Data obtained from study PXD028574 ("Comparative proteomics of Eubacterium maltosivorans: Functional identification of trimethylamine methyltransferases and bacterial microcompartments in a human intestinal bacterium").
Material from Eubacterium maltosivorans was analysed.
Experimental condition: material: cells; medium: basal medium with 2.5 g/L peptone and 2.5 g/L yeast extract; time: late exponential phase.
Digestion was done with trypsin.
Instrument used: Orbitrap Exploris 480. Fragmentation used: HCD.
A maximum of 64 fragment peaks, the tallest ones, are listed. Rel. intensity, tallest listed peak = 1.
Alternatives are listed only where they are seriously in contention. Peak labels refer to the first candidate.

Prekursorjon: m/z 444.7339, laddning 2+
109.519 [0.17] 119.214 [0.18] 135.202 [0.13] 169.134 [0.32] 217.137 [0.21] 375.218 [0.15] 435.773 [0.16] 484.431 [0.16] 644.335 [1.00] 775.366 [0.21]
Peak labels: y6 at 644.34; y7 +M at 775.37; a2 at 217.14
Peptide: LMGIDSPR
Posterior probability: 0.90
Modifications: none
Calculated mass: 887.4535 Da
Precursor error: -0.3 ppm
Share of listed intensity explained: 53%
Backbone bonds with an ion: 2 of 7
Source protein: 4-hydroxythreonine-4-phosphate dehydrogenase PdxA (pdxA, A0A4V1GLM2)
Location: 200-207
Neutral mass: 887.453 Da
Residues the ladder does not order: G3-R8